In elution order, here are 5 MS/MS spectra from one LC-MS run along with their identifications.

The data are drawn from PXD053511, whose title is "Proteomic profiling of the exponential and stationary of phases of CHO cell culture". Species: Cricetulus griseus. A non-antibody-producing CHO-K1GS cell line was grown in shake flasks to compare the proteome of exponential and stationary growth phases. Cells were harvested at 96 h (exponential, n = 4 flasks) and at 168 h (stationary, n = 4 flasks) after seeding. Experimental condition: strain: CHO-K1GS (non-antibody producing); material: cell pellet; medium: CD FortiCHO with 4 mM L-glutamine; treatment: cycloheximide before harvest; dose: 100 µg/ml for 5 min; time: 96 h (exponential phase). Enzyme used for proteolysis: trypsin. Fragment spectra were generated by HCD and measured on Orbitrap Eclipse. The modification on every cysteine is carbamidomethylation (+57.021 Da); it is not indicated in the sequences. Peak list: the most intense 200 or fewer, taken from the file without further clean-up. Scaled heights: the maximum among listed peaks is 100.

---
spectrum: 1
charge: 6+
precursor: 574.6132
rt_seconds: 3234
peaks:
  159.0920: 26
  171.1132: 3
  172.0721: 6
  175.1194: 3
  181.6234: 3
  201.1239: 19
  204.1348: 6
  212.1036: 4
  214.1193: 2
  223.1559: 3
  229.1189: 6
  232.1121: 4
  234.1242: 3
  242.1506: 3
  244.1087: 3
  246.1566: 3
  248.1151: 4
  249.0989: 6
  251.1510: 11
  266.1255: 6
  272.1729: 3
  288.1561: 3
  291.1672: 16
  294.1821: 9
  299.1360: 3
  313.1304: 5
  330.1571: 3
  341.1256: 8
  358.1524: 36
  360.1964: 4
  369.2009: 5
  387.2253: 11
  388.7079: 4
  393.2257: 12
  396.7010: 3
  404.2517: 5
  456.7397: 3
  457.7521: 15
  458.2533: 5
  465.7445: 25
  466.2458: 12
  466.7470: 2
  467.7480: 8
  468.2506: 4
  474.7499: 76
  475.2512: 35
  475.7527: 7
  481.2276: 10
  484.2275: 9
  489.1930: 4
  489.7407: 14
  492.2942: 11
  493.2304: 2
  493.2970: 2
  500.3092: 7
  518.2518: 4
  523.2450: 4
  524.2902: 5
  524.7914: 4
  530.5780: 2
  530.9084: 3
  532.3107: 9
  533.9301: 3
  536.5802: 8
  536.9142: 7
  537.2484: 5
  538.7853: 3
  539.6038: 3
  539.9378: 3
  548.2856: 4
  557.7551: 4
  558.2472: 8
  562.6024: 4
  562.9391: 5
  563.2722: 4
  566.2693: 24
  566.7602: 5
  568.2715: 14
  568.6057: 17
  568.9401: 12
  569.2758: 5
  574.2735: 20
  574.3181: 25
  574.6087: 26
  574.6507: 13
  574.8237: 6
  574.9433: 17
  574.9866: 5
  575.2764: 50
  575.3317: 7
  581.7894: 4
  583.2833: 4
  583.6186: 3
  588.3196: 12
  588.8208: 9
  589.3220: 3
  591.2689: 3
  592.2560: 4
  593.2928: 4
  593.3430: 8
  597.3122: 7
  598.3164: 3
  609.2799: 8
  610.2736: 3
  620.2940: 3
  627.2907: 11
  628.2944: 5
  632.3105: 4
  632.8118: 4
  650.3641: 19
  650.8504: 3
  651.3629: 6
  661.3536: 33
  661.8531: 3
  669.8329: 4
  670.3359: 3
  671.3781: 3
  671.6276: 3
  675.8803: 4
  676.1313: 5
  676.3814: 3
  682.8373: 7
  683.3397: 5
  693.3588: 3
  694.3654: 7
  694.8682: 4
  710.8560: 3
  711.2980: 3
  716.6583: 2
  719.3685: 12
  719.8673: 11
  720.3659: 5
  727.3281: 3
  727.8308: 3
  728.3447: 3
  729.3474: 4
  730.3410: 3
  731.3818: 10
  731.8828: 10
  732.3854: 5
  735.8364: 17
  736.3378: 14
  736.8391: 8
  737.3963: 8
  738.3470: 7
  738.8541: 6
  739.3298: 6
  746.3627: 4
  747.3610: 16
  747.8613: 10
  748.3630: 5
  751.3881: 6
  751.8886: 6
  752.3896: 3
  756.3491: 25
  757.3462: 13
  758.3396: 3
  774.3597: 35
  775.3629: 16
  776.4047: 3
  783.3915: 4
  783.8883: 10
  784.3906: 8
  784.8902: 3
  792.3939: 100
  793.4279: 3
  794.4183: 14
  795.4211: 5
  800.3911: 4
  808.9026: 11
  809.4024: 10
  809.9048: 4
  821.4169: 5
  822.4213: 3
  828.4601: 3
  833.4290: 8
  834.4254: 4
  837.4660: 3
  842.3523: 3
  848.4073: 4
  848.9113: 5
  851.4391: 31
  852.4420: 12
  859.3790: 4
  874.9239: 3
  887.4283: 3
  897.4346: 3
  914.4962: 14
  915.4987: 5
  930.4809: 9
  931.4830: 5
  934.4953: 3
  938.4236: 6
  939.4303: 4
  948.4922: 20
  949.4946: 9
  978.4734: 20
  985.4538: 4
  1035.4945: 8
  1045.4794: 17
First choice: VSTRPQHQIQFDEEMDNSSLHLEKPSDFK - fairly confident
Bond coverage: 13 of 28 | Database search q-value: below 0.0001 | Protein's organism: Cricetulus griseus
Matched peaks: b4-NH3^2 = 214.1193; b3 = 288.1561; y2 = 294.1821; b8^2 = 467.7480; b8^2 iso1 = 468.2506; b9^2 = 524.2902; b9^2 iso1 = 524.7914; y14^3 = 539.6038; y14^3 iso1 = 539.9378; y15^3 = 583.2833; y15^3 iso1 = 583.6186; b10^2 = 588.3196; b10^2 iso1 = 588.8208; b10^2 iso2 = 589.3220; y5 = 593.2928; y11^2 = 650.8504; y12^2 = 694.3654; y12^2 iso1 = 694.8682; b12-NH3^2 = 710.8560; b12^2 = 719.3685; b12^2 iso1 = 719.8673; b12^2 iso2 = 720.3659; y13^2 = 751.3881; y13^2 iso1 = 751.8886; y13^2 iso2 = 752.3896; b13^2 = 783.8883; b13^2 iso1 = 784.3906; b13^2 iso2 = 784.8902; y14-NH3^2 = 800.3911; y14^2 = 808.9026; y14^2 iso1 = 809.4024; y14^2 iso2 = 809.9048; b14^2 = 848.4073; b14^2 iso1 = 848.9113; b8 = 934.4953
Probable second peptide in the scan: QHPYTFPGGSGTVFAR [z=3] - y1 = 175.1194; y2 = 246.1566; b2 = 266.1255; y3 = 393.2257; y4 = 492.2942; y5 = 593.3430; b5 = 627.2907; y6 = 650.3641; y7 = 737.3963; b6 = 774.3597; y8 = 794.4183; y9 = 851.4391; y10 = 948.4922; b9 = 985.4538

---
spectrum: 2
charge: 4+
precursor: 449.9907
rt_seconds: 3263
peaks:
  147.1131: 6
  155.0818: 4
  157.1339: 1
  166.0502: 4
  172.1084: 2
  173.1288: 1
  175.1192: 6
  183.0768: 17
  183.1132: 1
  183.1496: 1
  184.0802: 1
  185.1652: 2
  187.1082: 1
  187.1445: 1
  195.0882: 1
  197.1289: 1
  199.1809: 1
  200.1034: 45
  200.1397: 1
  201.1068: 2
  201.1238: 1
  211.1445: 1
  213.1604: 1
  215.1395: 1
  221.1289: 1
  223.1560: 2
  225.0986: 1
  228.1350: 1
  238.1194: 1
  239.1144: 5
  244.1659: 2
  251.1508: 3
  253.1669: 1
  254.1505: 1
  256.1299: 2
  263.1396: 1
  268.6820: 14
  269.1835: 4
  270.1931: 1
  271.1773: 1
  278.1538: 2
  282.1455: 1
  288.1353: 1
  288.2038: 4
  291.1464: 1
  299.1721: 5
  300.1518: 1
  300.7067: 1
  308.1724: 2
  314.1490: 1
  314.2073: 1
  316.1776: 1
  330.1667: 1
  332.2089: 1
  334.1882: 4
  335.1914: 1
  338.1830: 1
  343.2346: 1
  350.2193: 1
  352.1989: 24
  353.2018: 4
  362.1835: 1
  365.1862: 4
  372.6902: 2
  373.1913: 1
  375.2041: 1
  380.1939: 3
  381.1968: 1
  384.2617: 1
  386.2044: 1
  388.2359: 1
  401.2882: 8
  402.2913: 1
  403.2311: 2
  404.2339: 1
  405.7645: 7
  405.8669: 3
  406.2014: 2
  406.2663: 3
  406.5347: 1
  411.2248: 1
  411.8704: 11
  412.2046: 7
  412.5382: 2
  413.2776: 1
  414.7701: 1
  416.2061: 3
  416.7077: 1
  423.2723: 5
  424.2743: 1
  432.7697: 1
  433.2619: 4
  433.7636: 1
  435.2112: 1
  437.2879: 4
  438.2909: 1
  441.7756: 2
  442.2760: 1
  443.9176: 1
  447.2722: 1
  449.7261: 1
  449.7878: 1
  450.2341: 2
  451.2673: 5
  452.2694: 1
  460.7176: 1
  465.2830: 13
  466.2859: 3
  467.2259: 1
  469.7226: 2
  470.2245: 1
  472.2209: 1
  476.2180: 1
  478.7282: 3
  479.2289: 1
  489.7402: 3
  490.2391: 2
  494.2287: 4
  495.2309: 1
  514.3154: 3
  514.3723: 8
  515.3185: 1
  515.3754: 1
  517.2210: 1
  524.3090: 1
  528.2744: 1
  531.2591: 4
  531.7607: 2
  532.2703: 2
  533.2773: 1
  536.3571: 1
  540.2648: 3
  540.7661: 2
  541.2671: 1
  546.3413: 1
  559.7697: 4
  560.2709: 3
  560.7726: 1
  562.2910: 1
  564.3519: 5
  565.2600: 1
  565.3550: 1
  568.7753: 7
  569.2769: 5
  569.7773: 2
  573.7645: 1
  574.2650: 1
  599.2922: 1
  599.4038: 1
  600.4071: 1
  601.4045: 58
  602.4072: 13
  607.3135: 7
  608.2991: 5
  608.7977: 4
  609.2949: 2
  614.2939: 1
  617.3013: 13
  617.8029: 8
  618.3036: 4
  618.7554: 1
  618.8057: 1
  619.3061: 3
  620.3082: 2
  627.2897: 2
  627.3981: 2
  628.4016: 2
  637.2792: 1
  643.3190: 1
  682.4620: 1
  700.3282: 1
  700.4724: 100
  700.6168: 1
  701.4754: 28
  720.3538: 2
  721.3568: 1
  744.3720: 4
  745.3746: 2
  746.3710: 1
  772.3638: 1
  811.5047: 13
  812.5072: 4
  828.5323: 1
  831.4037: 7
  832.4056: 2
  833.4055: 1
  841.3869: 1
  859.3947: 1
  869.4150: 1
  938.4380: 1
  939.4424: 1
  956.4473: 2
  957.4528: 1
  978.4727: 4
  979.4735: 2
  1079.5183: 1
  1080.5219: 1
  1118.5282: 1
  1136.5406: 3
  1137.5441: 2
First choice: ITHLVPGTFSHLESMK - confident
Bond coverage: 14 of 15 | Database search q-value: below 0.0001 | Protein's organism: Cricetulus griseus
Matched peaks: y1 = 147.1131; a2 = 187.1445; b2-H2O = 197.1289; b2 = 215.1395; int PGT-H2O = 238.1194; int VPG = 254.1505; int PGT = 256.1299; y2 = 278.1538; int LES = 330.1667; b3-H2O = 334.1882; b3-H2O iso1 = 335.1914; int SHL = 338.1830; int HLV = 350.2193; b3 = 352.1989; b3 iso1 = 353.2018; int HLE-H2O = 362.1835; y3 = 365.1862; y6^2 = 372.6902; y6^2 iso1 = 373.1913; int HLE = 380.1939; int HLE iso1 = 381.1968; y11^3 = 411.8704; y11^3 iso1 = 412.2046; y11^3 iso2 = 412.5382; y7^2 = 416.2061; y7^2 iso1 = 416.7077; a4 = 437.2879; a4 iso1 = 438.2909; b4-H2O = 447.2722; int THLV = 451.2673; int THLV iso1 = 452.2694; b4 = 465.2830; b4 iso1 = 466.2859; int SHLE = 467.2259; y4-H2O = 476.2180; y8^2 = 489.7402; y8^2 iso1 = 490.2391; y4 = 494.2287; y4 iso1 = 495.2309; y14^3 = 528.2744; y9-H2O^2 = 531.2591; y9-H2O^2 iso1 = 531.7607; a5 = 536.3571; y9^2 = 540.2648; y9^2 iso1 = 540.7661; y9^2 iso2 = 541.2671; b5-H2O = 546.3413; y10-H2O^2 = 559.7697; y10-H2O^2 iso1 = 560.2709; y10-H2O^2 iso2 = 560.7726; b5 = 564.3519; b5 iso1 = 565.3550; y10^2 = 568.7753; y10^2 iso1 = 569.2769; y10^2 iso2 = 569.7773; y5 = 607.3135; y11-H2O^2 = 608.2991; y11-H2O^2 iso1 = 608.7977; y11-H2O^2 iso2 = 609.2949; y11^2 = 617.3013; y11^2 iso1 = 617.8029; y11^2 iso2 = 618.3036; y11^2 iso3 = 618.8057; int PGTFSH = 627.2897; y6 = 744.3720; y6 iso1 = 745.3746; y6 iso2 = 746.3710; y7 = 831.4037; y7 iso1 = 832.4056; y7 iso2 = 833.4055; y8 = 978.4727; y8 iso1 = 979.4735; y9 = 1079.5183; y9 iso1 = 1080.5219; y10-H2O = 1118.5282; y10 = 1136.5406; y10 iso1 = 1137.5441
Probable second peptide in the scan: AQVSLLIR [z=2] - y1 = 175.1192; b2 = 200.1034; y2 = 288.2038; b3 = 299.1721; b4 = 386.2044; y3 = 401.2882; y4 = 514.3723; y5 = 601.4045; y6 = 700.4724; y7 = 828.5323

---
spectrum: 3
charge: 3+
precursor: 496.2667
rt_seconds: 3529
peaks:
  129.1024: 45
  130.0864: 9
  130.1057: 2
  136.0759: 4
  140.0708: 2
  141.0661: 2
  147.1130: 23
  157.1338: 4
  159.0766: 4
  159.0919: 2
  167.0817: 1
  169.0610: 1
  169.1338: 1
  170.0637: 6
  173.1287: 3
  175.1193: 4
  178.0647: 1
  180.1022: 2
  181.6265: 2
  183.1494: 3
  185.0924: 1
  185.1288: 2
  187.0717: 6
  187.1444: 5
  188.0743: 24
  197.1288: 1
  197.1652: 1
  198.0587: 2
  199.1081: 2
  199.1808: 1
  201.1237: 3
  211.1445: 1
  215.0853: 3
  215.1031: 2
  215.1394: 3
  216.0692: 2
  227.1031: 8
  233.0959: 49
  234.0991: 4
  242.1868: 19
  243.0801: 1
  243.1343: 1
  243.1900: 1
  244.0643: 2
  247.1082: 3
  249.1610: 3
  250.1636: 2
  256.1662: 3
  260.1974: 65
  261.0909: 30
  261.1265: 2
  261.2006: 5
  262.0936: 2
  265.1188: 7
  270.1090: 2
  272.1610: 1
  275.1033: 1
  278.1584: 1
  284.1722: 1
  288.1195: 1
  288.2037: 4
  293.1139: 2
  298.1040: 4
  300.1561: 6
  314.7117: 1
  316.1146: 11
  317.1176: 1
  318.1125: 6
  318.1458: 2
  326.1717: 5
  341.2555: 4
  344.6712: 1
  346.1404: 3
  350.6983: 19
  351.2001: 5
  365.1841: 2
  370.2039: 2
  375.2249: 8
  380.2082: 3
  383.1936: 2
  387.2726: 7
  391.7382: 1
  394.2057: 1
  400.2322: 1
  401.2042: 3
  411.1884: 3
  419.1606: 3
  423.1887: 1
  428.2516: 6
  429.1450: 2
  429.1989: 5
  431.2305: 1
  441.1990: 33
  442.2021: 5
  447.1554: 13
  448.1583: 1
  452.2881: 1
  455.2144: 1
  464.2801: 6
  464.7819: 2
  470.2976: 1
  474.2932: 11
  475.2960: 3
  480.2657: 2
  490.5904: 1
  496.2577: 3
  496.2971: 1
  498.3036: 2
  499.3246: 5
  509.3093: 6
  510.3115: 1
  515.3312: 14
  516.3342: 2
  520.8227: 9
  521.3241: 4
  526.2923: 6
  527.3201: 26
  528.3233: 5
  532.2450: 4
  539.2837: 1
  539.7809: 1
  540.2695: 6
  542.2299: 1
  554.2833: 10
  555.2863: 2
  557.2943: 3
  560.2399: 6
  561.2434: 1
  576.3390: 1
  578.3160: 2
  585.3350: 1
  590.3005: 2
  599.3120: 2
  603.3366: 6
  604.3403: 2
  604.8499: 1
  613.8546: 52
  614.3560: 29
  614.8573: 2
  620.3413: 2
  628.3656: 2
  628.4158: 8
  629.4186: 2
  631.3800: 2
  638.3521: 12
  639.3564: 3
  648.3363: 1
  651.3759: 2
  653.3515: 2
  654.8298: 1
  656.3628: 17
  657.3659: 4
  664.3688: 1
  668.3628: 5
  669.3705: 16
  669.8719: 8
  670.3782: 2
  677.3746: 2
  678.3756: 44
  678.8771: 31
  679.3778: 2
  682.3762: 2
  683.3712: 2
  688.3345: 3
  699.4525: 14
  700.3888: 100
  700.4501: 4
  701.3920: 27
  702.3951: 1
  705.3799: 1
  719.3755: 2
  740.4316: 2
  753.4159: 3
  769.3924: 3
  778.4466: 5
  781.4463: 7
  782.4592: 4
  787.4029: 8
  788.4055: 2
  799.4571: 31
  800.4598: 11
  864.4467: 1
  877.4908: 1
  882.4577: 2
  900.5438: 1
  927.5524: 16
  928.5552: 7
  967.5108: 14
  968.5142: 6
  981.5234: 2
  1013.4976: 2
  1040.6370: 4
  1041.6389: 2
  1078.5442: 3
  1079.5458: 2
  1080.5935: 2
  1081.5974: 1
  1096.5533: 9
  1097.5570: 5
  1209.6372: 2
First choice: MEGEIKVPEVDIK - confident
Bond coverage: 12 of 12 | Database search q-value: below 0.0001 | Protein's organism: Cricetulus griseus
Matched peaks: y1-H2O = 129.1024; y1-NH3 = 130.0864; y1-H2O iso1 = 130.1057; y1 = 147.1130; int EG-CO = 159.0766; int EG-H2O = 169.0610; int VP-CO = 169.1338; int EG = 187.0717; int VP = 197.1288; int PE-CO = 199.1081; int VD = 215.1031; int EI-CO = 215.1394; int PE = 227.1031; a2 = 233.0959; a2 iso1 = 234.0991; y2-H2O = 242.1868; b2-H2O = 243.0801; int EI = 243.1343; y2-H2O iso1 = 243.1900; y2 = 260.1974; b2 = 261.0909; y2 iso1 = 261.2006; b2 iso1 = 262.0936; int EGE-H2O = 298.1040; int GEI = 300.1561; int EGE = 316.1146; int EGE iso1 = 317.1176; b3 = 318.1125; int VPE = 326.1717; int IKV = 341.2555; b6^2 = 344.6712; y6^2 = 350.6983; y6^2 iso1 = 351.2001; y3 = 375.2249; b7^2 = 394.2057; y7^2 = 400.2322; a4 = 419.1606; int GEIK = 428.2516; b4-H2O = 429.1450; int EGEI = 429.1989; int PEVD = 441.1990; int PEVD iso1 = 442.2021; b4 = 447.1554; b4 iso1 = 448.1583; y8^2 = 464.2801; y8^2 iso1 = 464.7819; int EIKV = 470.2976; y4 = 474.2932; y4 iso1 = 475.2960; precursor-NH3^3 = 490.5904; y9^2 = 520.8227; y9^2 iso1 = 521.3241; a5 = 532.2450; b5-H2O = 542.2299; int PEVDI = 554.2833; int PEVDI iso1 = 555.2863; b5 = 560.2399; b5 iso1 = 561.2434; y10-H2O^2 = 576.3390; y5 = 603.3366; y5 iso1 = 604.3403; y11-H2O^2 = 604.8499; y11^2 = 613.8546; y11^2 iso1 = 614.3560; y11^2 iso2 = 614.8573; y12-H2O^2 = 669.3705; y12-H2O^2 iso1 = 669.8719; y12-H2O^2 iso2 = 670.3782; y12^2 = 678.3756; y12^2 iso1 = 678.8771; y12^2 iso2 = 679.3778; y6-H2O = 682.3762; b6 = 688.3345; y6 = 700.3888; y6 iso1 = 701.3920; y6 iso2 = 702.3951; b7-H2O = 769.3924; y7-H2O = 781.4463; b7 = 787.4029; b7 iso1 = 788.4055; y7 = 799.4571; y7 iso1 = 800.4598; y8 = 927.5524; y8 iso1 = 928.5552; b9 = 1013.4976; y9 = 1040.6370; y9 iso1 = 1041.6389
Probable second peptide in the scan: EYALQVLR [z=2] - y1 = 175.1193; y2 = 288.2037; b2 = 293.1139; y3 = 387.2726; y4 = 515.3312; y5 = 628.4158; y6 = 699.4525

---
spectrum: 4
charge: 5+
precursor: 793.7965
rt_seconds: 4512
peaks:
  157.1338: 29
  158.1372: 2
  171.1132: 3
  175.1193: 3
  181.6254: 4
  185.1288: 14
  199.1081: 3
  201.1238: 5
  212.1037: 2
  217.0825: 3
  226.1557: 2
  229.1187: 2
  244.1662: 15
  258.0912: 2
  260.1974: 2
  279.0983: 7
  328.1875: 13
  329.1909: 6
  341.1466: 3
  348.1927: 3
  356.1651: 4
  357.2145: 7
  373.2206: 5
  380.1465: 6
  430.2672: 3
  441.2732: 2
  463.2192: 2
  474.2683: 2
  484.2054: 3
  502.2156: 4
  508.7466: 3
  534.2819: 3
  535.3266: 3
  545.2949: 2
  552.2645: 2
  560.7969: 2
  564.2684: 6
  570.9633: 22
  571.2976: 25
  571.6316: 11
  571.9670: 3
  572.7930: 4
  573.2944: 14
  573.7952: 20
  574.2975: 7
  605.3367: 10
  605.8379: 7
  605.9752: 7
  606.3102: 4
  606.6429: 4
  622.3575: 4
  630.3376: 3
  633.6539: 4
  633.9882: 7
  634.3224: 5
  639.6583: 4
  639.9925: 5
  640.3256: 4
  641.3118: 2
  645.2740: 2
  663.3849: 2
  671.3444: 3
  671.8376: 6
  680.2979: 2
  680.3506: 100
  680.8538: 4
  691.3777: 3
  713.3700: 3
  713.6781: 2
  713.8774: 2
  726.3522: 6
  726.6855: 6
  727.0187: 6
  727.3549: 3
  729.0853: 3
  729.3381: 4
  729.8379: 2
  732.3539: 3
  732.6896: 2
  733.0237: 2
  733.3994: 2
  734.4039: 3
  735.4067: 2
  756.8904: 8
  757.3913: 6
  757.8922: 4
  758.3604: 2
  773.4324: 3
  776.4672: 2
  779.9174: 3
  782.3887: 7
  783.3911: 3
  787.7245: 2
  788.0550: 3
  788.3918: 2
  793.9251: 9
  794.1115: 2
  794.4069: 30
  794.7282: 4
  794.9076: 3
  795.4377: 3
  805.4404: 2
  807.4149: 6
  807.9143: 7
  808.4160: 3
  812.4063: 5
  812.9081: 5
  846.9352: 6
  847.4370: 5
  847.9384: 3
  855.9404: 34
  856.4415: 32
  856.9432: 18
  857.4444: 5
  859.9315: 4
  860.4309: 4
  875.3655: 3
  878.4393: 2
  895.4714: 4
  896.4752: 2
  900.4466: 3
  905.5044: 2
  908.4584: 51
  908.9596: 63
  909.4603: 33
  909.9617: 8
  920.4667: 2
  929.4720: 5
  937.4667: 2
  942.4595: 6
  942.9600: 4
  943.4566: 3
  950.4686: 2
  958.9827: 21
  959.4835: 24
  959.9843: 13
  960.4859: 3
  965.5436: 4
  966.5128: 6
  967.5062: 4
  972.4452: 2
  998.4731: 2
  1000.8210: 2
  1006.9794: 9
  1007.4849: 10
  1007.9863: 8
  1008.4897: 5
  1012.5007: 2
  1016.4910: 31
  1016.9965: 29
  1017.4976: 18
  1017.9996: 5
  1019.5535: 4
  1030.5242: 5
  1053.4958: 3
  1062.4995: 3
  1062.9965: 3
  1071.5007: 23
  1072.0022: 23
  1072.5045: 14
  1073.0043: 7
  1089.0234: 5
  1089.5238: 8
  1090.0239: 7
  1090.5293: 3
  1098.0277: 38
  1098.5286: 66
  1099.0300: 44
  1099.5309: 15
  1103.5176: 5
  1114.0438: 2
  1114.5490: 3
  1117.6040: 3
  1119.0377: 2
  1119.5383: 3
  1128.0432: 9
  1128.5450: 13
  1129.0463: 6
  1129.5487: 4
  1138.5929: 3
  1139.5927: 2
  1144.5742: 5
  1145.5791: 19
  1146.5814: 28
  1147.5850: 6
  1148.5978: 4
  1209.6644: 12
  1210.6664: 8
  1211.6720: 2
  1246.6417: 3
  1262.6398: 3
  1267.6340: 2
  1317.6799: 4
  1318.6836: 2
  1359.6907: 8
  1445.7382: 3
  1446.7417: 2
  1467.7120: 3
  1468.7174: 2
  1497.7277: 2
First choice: KVEPPACIATAETEKEEEELPTSSEPFGLHIDSVPK - confident
Bond coverage: 22 of 35 | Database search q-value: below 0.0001 | Protein's organism: Cricetulus griseus
Matched peaks: y2-H2O = 226.1557; y2 = 244.1662; b3 = 357.2145; y4 = 430.2672; y9-H2O^2 = 474.2683; int PTSSE = 502.2156; b10^2 = 534.2819; y5 = 545.2949; b11-H2O^2 = 560.7969; y16^3 = 570.9633; y16^3 iso1 = 571.2976; y16^3 iso2 = 571.6316; y16^3 iso3 = 571.9670; y11^2 = 605.3367; y11^2 iso1 = 605.8379; b6 = 622.3575; y13^2 = 713.3700; y13^2 iso1 = 713.8774; y14^2 = 756.8904; y14^2 iso1 = 757.3913; y14^2 iso2 = 757.8922; b7 = 782.3887; b7 iso1 = 783.3911; y7 = 795.4377; y15^2 = 807.4149; y15^2 iso1 = 807.9143; y15^2 iso2 = 808.4160; y16-H2O^2 = 846.9352; y16-H2O^2 iso1 = 847.4370; y16-H2O^2 iso2 = 847.9384; y16^2 = 855.9404; y16^2 iso1 = 856.4415; y16^2 iso2 = 856.9432; y16^2 iso3 = 857.4444; b8-NH3 = 878.4393; b8 = 895.4714; b8 iso1 = 896.4752; b17^2 = 942.4595; b17^2 iso1 = 942.9600; b17^2 iso2 = 943.4566; y9 = 965.5436; b9 = 966.5128; b18-NH3^2 = 998.4731; b18^2 = 1006.9794; b18^2 iso1 = 1007.4849; b18^2 iso2 = 1007.9863; b18^2 iso3 = 1008.4897; b19-H2O^2 = 1062.4995; b19-H2O^2 iso1 = 1062.9965; b19^2 = 1071.5007; b19^2 iso1 = 1072.0022; b19^2 iso2 = 1072.5045; b19^2 iso3 = 1073.0043; b20-H2O^2 = 1119.0377; b20-NH3^2 = 1119.5383; b20^2 = 1128.0432; b20^2 iso1 = 1128.5450; b20^2 iso2 = 1129.0463; b20^2 iso3 = 1129.5487; b11 = 1138.5929; b11 iso1 = 1139.5927; y11 = 1209.6644; y11 iso1 = 1210.6664; y11 iso2 = 1211.6720; b12 = 1267.6340; b14 = 1497.7277
Probable second peptide in the scan: DIPNENELQFQIK [z=2] - b2 = 229.1187; y2 = 260.1974; y4 = 535.3266; y5 = 663.3849; y6 = 776.4672; y8 = 1019.5535; y9 = 1148.5978; y10 = 1262.6398; y11 = 1359.6907

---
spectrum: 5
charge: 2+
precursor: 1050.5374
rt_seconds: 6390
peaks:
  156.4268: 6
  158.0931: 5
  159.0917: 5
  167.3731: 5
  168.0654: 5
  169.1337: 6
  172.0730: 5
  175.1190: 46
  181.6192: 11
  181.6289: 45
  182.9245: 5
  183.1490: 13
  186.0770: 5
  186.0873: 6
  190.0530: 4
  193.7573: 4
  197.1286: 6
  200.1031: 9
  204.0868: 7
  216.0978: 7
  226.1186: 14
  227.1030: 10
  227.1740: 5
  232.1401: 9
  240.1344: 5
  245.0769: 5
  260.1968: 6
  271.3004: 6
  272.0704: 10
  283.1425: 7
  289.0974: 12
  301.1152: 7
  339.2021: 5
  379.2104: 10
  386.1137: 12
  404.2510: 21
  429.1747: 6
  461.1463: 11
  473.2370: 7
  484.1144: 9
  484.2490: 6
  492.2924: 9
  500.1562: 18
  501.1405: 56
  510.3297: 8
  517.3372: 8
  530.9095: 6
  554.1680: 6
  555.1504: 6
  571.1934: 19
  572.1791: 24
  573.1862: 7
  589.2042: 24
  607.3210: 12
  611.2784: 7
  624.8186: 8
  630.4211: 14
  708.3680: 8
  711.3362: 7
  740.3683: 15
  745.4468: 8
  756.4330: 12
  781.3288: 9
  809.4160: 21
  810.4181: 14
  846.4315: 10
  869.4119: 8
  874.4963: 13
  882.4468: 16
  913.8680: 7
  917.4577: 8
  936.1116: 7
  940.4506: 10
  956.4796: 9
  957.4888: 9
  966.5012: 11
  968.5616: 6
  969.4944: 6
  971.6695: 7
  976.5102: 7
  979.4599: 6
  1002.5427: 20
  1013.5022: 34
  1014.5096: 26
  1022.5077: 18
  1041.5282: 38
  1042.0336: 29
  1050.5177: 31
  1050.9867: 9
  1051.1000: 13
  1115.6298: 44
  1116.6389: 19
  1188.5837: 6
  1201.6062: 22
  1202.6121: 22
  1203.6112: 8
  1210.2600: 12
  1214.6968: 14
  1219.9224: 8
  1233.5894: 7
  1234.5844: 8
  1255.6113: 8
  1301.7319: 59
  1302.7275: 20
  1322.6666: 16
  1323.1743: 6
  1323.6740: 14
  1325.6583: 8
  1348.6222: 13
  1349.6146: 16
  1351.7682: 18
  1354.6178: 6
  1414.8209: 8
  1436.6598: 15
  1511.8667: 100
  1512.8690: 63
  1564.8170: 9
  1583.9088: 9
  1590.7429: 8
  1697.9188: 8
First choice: QCNDAPISVLQEDIIGSLK - confident
Bond coverage: 14 of 18 | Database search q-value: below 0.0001 | Protein's organism: Cricetulus griseus
Matched peaks: int II = 227.1740; int ED = 245.0769; y2 = 260.1968; b2-NH3 = 272.0704; b2 = 289.0974; int NDA = 301.1152; b3-NH3 = 386.1137; y4 = 404.2510; int CNDA = 461.1463; b4-H2O = 500.1562; b4-NH3 = 501.1405; int PISVL = 510.3297; y5 = 517.3372; b5-H2O = 571.1934; b5-NH3 = 572.1791; b5-NH3 iso1 = 573.1862; b5 = 589.2042; y6 = 630.4211; y7 = 745.4468; y14^2 = 756.4330; b7-H2O = 781.3288; y8 = 874.4963; y9 = 1002.5427; precursor-H2O^2 = 1041.5282; precursor-H2O^2 iso1 = 1042.0336; y10 = 1115.6298; y10 iso1 = 1116.6389; y11 = 1214.6968; y12 = 1301.7319; y12 iso1 = 1302.7275; y13 = 1414.8209; y14 = 1511.8667; y14 iso1 = 1512.8690; y16 = 1697.9188